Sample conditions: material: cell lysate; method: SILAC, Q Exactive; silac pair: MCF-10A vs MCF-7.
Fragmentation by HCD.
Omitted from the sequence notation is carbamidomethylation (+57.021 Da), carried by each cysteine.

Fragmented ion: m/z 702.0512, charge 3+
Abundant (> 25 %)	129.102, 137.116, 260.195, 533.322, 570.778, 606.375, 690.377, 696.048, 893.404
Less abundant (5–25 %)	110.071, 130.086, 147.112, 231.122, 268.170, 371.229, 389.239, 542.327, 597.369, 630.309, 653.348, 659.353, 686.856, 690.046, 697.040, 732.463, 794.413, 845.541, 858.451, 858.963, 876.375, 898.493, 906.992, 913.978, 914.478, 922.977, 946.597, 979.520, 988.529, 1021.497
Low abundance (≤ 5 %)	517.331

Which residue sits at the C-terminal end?
K, lysine.

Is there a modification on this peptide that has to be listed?
None to report.

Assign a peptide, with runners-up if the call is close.
KYSGREGDKHTLSKKELK
Probability: 0.99

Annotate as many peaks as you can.
147.112: y1
260.195: y2
389.239: y3
517.331: y4
732.463: y6
845.541: y7
946.597: y8
542.327: y9 2+
606.375: y10 2+
906.992: y16 2+
988.529: y17 2+
659.353: y17 3+
893.404: b8
1021.497: b9
630.309: b11 2+
686.856: b12 2+
794.413: b14 2+
858.451: b15 2+
922.977: b16 2+
979.520: b17 2+
129.102: y1-H2O
130.086: y1-NH3
371.229: y3-H2O
533.322: y9-H2O 2+
597.369: y10-H2O 2+
898.493: y16-NH3 2+
876.375: b8-NH3
570.778: b10-H2O 2+
913.978: b16-H2O 2+
914.478: b16-NH3 2+
696.048: parent-H2O 3+
110.071: Imm-H